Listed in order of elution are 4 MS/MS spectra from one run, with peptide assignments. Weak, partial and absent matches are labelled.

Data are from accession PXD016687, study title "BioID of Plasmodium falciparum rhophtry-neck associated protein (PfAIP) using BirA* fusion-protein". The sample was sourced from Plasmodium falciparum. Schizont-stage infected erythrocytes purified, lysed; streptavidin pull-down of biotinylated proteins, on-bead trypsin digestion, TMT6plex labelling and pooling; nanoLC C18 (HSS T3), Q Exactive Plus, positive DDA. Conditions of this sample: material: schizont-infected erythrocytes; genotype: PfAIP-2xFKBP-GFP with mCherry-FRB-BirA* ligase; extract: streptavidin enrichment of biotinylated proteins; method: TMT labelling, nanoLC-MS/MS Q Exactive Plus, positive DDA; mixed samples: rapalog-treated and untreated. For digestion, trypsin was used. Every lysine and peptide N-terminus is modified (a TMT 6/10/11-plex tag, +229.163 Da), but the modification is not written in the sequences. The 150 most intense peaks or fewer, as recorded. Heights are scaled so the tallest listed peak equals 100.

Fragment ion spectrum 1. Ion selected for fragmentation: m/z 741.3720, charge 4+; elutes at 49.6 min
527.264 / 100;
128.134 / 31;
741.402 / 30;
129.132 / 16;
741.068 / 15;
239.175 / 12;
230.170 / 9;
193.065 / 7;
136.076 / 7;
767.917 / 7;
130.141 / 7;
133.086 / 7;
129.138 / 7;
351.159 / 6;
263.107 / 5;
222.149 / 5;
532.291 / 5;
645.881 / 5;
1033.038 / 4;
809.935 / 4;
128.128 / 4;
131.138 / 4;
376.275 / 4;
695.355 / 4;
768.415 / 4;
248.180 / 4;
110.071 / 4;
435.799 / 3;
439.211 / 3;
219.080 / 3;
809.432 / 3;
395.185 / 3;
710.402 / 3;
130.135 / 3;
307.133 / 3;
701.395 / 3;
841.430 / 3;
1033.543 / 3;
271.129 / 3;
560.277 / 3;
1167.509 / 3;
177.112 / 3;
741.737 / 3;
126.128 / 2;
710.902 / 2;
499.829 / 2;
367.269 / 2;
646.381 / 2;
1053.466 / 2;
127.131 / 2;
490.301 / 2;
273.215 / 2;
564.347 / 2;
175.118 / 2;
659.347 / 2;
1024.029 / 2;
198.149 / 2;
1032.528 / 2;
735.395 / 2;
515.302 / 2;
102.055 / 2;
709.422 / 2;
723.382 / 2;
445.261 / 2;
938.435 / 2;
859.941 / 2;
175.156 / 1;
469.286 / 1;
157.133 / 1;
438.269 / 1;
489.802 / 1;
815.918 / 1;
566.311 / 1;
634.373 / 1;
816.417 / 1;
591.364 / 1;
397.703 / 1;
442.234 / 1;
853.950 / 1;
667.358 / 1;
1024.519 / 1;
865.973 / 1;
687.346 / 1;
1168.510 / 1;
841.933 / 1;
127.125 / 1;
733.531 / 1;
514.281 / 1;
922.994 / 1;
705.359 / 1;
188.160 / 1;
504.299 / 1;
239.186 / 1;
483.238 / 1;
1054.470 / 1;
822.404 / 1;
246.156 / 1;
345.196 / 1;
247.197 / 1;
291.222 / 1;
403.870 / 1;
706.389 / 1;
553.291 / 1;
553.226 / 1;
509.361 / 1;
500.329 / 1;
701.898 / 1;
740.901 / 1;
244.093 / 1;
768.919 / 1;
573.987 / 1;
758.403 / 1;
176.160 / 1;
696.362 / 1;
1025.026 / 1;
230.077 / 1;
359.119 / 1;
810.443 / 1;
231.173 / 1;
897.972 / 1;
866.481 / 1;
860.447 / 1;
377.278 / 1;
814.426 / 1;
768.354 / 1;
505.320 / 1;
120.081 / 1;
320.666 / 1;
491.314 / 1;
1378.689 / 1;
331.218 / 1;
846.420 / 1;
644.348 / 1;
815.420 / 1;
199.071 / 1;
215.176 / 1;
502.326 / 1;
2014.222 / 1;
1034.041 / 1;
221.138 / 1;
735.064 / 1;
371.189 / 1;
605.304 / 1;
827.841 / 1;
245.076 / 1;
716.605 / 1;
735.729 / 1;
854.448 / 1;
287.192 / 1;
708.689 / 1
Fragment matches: 102.06: imm(E); 110.07: imm(H); 126.13: tag reporter; 127.13: tag reporter; 127.13: tag reporter; 128.13: tag reporter; 128.13: tag reporter; 129.13: tag reporter; 129.14: tag reporter; 130.14: tag reporter; 130.14: tag reporter; 131.14: tag reporter; 136.08: imm(Y); 230.17: cleaved tag; 231.17: cleaved tag iso1; 331.22: b1; 359.12: int. NED; 367.27: y2^2+; 376.28: y1; 377.28: y1 iso1; 435.80: y3^2+; 445.26: b2; 491.31: y4-17^2+; 499.83: y4^2+; 500.33: y4^2+ iso1; 504.30: a3; 514.28: b3-18; 532.29: b3; 564.35: y5^2+; 645.88: y6^2+; 646.38: y6^2+ iso1; 667.36: a4; 695.36: b4; 696.36: b4 iso1; 701.40: y7-18^2+; 701.90: y7-18^2+ iso1; 710.40: y7^2+; 710.90: y7^2+ iso1; 733.53: y2; 767.92: y8^2+; 768.42: y8^2+ iso1; 768.92: y8^2+ iso2; 809.43: y9-64^2+; 809.94: y9-64^2+ iso1; 810.44: y9-64^2+ iso2; 841.43: y9^2+; 841.93: y9^2+ iso1; 865.97: y10-64^2+; 866.48: y10-64^2+ iso1; 897.97: y10^2+; 938.44: b6; 1053.47: b7; 1054.47: b7 iso1; 1167.51: b8; 1168.51: b8 iso1
Putative peptide: TNSYNEDNLM[Oxidation]DEYEQHKK via the M+1 peak (high)
Formula: C118[13C]12H200N29[15N]3O44S
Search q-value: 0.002

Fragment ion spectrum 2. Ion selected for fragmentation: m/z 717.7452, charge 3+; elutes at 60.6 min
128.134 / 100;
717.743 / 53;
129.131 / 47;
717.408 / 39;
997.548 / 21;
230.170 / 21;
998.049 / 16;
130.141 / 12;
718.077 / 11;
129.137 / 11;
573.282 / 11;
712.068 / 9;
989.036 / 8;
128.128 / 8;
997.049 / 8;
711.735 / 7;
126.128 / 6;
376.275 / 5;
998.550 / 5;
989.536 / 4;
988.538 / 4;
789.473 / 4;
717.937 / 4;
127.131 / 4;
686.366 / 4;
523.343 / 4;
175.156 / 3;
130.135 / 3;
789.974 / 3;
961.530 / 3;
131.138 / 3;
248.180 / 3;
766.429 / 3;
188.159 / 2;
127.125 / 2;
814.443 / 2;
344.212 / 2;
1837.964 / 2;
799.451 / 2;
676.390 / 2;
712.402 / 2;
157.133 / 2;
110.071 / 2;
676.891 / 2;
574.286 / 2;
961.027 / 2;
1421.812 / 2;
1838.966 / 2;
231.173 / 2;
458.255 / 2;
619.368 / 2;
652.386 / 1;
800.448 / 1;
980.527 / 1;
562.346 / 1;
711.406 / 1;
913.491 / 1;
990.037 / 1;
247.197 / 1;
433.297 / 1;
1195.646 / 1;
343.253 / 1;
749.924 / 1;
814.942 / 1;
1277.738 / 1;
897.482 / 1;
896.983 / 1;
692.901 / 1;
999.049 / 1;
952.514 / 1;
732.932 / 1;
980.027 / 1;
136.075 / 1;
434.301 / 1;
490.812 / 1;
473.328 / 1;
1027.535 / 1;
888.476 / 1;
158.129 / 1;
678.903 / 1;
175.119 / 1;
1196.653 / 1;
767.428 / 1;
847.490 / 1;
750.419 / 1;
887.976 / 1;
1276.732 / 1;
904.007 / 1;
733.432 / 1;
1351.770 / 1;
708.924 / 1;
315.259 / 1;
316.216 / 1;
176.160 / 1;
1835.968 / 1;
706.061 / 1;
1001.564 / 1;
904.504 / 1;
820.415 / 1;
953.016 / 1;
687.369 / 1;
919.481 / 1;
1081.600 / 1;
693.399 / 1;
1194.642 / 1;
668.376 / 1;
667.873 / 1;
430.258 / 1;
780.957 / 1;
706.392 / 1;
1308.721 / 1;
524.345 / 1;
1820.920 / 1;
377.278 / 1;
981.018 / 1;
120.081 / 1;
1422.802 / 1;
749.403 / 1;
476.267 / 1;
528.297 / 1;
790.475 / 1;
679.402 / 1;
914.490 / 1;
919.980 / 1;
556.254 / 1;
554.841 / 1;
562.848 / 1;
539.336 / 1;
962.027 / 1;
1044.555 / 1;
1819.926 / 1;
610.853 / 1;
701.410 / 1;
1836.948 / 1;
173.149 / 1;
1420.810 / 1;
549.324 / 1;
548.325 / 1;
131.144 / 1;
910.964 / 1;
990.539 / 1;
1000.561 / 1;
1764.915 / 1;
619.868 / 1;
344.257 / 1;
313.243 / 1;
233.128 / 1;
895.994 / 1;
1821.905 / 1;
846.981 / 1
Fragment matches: 120.08: imm(F); 126.13: tag reporter; 127.13: tag reporter; 127.13: tag reporter; 128.13: tag reporter; 128.13: tag reporter; 129.13: tag reporter; 129.14: tag reporter; 130.14: tag reporter; 130.14: tag reporter; 131.14: tag reporter; 131.14: tag reporter; 230.17: cleaved tag; 231.17: cleaved tag iso1; 316.22: a1; 344.21: b1; 376.28: y1; 377.28: y1 iso1; 430.26: a2; 458.26: b2; 523.34: y2; 524.35: y2 iso1; 556.25: b3-17; 562.35: y5^2+; 562.85: y5^2+ iso1; 573.28: b3; 574.29: b3 iso1; 610.85: y6-17^2+; 619.37: y6^2+; 619.87: y6^2+ iso1; 652.39: y3; 667.87: y7-17^2+; 668.38: y7-17^2+ iso1; 676.39: y7^2+; 676.89: y7^2+ iso1; 686.37: b4; 687.37: b4 iso1; 692.90: b8^2+; 693.40: b8^2+ iso1; 711.41: precursor-18^3+; 711.74: precursor-17^3+; 712.07: precursor-17^3+ iso1; 712.40: precursor-17^3+ iso2; 717.41: precursor^3+; 717.74: precursor^3+ iso1; 718.08: precursor^3+ iso2; 732.93: y8^2+; 733.43: y8^2+ iso1; 749.40: y4-17; 749.92: b9^2+; 750.42: b9^2+ iso1; 766.43: y4; 767.43: y4 iso1; 780.96: y9-17^2+; 789.47: y9^2+; 789.97: y9^2+ iso1; 790.48: y9^2+ iso2; 799.45: b5; 800.45: b5 iso1; 814.44: b10^2+; 814.94: b10^2+ iso1; 846.98: y10^2+; 887.98: b11^2+; 888.48: b11^2+ iso1; 904.01: y11^2+; 904.50: y11^2+ iso1; 913.49: b6; 914.49: b6 iso1; 1027.54: b7; 1351.77: y7
Putative peptide: NNDLINNKNEFK via the M+1 peak (high)
Formula: C86[13C]12H159N22[15N]3O28
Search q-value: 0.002

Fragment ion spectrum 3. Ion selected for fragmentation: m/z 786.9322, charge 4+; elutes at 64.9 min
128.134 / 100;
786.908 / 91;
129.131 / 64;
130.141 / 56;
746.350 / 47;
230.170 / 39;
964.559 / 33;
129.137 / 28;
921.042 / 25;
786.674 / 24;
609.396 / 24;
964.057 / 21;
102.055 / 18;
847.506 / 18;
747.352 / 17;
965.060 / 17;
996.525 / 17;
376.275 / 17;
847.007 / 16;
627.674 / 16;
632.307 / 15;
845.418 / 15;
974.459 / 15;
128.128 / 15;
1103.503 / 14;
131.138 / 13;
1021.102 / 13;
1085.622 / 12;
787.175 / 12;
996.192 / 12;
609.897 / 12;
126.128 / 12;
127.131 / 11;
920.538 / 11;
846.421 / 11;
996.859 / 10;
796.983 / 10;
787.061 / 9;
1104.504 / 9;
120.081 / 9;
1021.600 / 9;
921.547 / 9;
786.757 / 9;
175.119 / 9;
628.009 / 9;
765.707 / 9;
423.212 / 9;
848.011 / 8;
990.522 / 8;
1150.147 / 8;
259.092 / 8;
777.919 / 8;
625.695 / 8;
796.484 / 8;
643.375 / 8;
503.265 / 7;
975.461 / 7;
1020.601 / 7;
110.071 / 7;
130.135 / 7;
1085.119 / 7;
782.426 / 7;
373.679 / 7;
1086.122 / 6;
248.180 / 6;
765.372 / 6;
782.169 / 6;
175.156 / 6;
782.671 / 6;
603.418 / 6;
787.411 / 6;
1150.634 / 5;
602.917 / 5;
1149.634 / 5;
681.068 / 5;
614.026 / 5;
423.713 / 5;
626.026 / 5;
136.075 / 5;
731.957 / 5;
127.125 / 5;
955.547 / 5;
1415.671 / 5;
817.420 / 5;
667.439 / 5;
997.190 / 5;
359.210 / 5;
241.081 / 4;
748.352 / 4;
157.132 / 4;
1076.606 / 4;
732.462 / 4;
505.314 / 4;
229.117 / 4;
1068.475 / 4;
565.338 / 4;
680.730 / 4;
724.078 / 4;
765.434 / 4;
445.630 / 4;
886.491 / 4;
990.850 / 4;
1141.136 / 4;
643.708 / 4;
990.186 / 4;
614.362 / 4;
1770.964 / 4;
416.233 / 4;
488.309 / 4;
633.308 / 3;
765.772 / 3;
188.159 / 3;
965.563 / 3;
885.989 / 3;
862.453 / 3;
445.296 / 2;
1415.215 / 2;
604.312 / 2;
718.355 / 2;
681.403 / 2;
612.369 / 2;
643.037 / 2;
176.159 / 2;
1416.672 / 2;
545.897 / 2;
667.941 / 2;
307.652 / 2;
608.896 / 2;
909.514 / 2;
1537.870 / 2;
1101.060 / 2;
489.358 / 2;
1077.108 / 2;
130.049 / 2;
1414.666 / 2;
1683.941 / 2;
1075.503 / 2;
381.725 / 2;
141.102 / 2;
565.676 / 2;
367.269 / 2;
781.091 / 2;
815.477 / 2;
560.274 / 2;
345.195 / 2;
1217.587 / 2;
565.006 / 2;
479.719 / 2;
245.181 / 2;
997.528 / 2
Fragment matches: 102.06: imm(E); 120.08: imm(F); 126.13: tag reporter; 127.13: tag reporter; 127.13: tag reporter; 128.13: tag reporter; 128.13: tag reporter; 129.13: tag reporter; 129.14: tag reporter; 130.14: tag reporter; 130.14: tag reporter; 131.14: tag reporter; 230.17: cleaved tag; 245.18: y2^3+; 359.21: b1; 367.27: y2^2+; 376.28: y1; 416.23: b2; 445.30: y5^3+; 445.63: y5^3+ iso1; 488.31: y6^3+; 503.27: b3; 545.90: y3^2+; 565.01: y8^3+; 565.34: y8^3+ iso1; 565.68: y8^3+ iso2; 602.92: y4^2+; 603.42: y4^2+ iso1; 604.31: a4; 614.03: y9^3+; 614.36: y9^3+ iso1; 632.31: b4; 633.31: b4 iso1; 643.04: y10^3+; 643.38: y10^3+ iso1; 643.71: y10^3+ iso2; 667.44: y5^2+; 667.94: y5^2+ iso1; 680.73: y11^3+; 681.07: y11^3+ iso1; 681.40: y11^3+ iso2; 718.36: a5; 731.96: y6^2+; 732.46: y6^2+ iso1; 746.35: b5; 747.35: b5 iso1; 748.35: b5 iso2; 782.17: precursor-17^4+; 782.43: precursor-17^4+ iso1; 782.67: precursor-17^4+ iso2; 796.48: y7^2+; 796.98: y7^2+ iso1; 817.42: a6; 845.42: b6; 846.42: b6 iso1; 847.01: y8^2+; 847.51: y8^2+ iso1; 848.01: y8^2+ iso2; 920.54: y9^2+; 921.04: y9^2+ iso1; 921.55: y9^2+ iso2; 955.55: y10-17^2+; 964.06: y10^2+; 964.56: y10^2+ iso1; 965.06: y10^2+ iso2; 965.56: y10^2+ iso3; 974.46: b7; 975.46: b7 iso1; 1020.60: y11^2+; 1021.10: y11^2+ iso1; 1021.60: y11^2+ iso2; 1075.50: a8; 1076.61: y12-17^2+; 1077.11: y12-17^2+ iso1; 1085.12: y12^2+; 1085.62: y12^2+ iso1; 1086.12: y12^2+ iso2; 1103.50: b8; 1104.50: b8 iso1; 1141.14: y13-17^2+; 1149.63: y13^2+
Putative peptide: EGSQ[Deamidated]NVEELSFTEEENKKK via the M+2 peak (medium); EGSQN[Deamidated]VEELSFTEEENKKK via the M+2 peak (very low)

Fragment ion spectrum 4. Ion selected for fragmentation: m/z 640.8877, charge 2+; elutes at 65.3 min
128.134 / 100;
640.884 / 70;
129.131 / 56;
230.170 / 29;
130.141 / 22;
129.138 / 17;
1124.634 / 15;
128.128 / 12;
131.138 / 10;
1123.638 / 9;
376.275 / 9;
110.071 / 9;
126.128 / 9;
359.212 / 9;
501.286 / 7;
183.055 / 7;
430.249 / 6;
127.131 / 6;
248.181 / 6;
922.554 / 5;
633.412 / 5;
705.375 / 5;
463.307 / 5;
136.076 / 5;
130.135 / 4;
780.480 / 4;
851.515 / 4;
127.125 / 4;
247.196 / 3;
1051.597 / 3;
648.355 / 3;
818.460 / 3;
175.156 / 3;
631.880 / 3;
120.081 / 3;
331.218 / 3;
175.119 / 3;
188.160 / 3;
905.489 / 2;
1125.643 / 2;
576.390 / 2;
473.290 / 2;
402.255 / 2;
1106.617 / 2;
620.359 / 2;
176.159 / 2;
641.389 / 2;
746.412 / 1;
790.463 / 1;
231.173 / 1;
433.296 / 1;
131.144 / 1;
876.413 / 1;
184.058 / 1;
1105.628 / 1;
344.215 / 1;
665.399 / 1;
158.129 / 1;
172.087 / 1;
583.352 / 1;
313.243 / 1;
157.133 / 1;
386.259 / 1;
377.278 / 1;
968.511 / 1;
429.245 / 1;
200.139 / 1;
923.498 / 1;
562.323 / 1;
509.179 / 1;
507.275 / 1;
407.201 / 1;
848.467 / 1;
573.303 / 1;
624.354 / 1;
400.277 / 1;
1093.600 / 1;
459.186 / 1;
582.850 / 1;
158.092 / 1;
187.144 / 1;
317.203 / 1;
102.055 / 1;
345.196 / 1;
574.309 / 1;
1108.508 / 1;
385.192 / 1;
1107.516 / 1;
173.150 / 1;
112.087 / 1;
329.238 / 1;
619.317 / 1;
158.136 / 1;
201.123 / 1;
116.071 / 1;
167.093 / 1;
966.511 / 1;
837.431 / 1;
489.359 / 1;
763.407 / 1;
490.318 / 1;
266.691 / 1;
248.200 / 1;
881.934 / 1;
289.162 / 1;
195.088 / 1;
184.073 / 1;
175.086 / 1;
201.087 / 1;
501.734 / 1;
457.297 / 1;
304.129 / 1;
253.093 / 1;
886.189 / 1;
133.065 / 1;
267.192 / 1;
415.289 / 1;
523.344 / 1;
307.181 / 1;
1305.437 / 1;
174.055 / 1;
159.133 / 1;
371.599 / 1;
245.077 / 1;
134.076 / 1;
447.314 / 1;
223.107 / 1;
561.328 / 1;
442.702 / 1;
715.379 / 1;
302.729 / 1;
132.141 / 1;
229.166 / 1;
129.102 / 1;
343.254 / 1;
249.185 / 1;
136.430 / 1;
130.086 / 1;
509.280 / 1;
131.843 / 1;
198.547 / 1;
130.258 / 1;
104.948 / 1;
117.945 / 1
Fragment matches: 102.06: imm(E); 120.08: imm(F); 126.13: tag reporter; 127.13: tag reporter; 127.13: tag reporter; 128.13: tag reporter; 128.13: tag reporter; 129.13: tag reporter; 129.14: tag reporter; 130.14: tag reporter; 130.14: tag reporter; 131.14: tag reporter; 131.14: tag reporter; 132.14: tag reporter iso1; 230.17: cleaved tag; 231.17: cleaved tag iso1; 331.22: a1; 359.21: b1; 376.28: y1; 377.28: y1 iso1; 402.26: a2; 430.25: b2; 463.31: y2; 473.29: a3; 501.29: b3; 576.39: y3; 620.36: a4; 631.88: precursor-18^2+; 633.41: y4; 640.88: precursor^2+; 641.39: precursor^2+ iso1; 648.36: b4; 705.38: b5; 780.48: y5; 790.46: a6; 818.46: b6; 851.52: y6; 905.49: b7; 922.55: y7
Putative peptide: EAAFGLSK (high)
Formula: C53[13C]8H99N11[15N]2O16
Precursor mass error: +5.2 ppm
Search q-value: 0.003